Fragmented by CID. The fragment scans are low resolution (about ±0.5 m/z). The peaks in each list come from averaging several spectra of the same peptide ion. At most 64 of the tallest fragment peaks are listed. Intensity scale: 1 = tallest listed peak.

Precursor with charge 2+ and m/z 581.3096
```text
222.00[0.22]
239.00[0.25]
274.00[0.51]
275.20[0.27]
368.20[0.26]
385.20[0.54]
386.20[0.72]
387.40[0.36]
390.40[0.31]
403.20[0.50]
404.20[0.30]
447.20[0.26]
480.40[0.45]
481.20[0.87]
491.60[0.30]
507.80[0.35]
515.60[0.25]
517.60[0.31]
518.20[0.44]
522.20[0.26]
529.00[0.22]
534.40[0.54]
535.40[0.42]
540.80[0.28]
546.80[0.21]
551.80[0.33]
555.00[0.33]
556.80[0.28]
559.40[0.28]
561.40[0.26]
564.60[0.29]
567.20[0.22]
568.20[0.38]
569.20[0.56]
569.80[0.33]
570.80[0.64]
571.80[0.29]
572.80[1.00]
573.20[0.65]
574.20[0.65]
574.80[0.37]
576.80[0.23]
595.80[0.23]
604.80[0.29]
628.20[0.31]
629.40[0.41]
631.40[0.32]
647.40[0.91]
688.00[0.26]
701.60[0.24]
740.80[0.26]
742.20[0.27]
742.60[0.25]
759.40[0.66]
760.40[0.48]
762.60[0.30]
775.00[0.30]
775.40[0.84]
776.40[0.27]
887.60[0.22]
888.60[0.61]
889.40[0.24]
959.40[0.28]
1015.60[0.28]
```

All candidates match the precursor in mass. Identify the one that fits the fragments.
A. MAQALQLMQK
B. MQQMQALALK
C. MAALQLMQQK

Select C (MAALQLMQQK).

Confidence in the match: 99%
Assigned peaks: b3 274.00 | y3-H2O 385.20 | y3 403.20 | y8²⁺ 480.40 | y4 534.40 | b6 628.20 | y5 647.40 | b7 759.40 | y6 775.40 | y6+i 776.40 | b8 887.60 | y7 888.60 | y7+i 889.40 | y8 959.40 | b9 1015.60